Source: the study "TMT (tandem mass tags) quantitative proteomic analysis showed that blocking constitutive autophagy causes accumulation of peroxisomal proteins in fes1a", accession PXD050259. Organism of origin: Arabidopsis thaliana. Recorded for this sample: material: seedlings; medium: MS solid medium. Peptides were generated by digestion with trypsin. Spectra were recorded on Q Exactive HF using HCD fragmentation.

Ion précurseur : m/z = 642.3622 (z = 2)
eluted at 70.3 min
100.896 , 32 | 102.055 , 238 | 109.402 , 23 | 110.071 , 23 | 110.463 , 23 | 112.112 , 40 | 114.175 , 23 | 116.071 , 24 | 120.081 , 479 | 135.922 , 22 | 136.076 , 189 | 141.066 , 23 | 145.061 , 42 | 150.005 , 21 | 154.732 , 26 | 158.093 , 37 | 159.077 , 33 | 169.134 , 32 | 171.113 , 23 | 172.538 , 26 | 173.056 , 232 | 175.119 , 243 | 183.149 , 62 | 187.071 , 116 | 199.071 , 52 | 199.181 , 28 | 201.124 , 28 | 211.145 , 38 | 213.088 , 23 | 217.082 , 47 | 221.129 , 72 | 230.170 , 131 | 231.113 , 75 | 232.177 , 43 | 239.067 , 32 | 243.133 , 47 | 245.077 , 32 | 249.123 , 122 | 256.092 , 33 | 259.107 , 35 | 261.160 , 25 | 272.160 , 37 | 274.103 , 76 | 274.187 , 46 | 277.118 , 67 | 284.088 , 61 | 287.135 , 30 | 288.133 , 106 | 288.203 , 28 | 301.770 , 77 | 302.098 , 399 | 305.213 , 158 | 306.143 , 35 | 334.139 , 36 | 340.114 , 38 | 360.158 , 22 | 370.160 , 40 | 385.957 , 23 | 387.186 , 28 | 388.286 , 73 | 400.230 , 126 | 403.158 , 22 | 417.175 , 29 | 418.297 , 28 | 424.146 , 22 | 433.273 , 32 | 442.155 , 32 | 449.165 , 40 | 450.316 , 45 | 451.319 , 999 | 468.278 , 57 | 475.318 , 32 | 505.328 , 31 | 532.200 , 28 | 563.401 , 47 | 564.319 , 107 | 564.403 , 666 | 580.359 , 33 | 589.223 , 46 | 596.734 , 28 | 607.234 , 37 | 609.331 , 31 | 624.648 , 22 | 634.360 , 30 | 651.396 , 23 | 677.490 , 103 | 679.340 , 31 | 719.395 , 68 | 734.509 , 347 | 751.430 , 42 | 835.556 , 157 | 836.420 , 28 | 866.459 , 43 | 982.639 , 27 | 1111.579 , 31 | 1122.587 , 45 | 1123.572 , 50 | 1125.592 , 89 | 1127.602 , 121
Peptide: DGEFTGLLK(tmtpro)
How sure: almost certain, 99%
Mods: a TMTpro tag on K9; Molecular formula: C52[13C]7H95N11[15N]2O18; Calculated monoisotopic mass: 1282.7094 Da; Precursor neutral mass: 1282.710 Da; Stretches of unproven order: D1-G2
Peaks accounted for: [(102.055, "immonium E"), (120.081, "immonium F"), (141.066, "TG-H2O internal"), (145.061, "a2+"), (159.077, "TG internal"), (171.113, "GL internal"), (173.056, "b2+"), (187.071, "GE internal"), (221.129, "FT-CO internal"), (231.113, "FT-H2O internal"), (249.123, "FT internal"), (259.107, "EF-H2O internal"), (272.160, "TGL internal"), (274.103, "a3+"), (277.118, "EF internal"), (284.088, "b3-H2O+"), (288.133, "FTG-H2O internal"), (302.098, "b3+"), (305.213, "whole tag"), (306.143, "FTG internal"), (334.139, "GEF internal"), (449.165, "b4+"), (451.319, "y1+"), (532.200, "b5-H2O+"), (564.403, "y2+"), (589.223, "b6-H2O+"), (607.234, "b6+"), (677.490, "y3+"), (734.509, "y4+"), (835.556, "y5+")]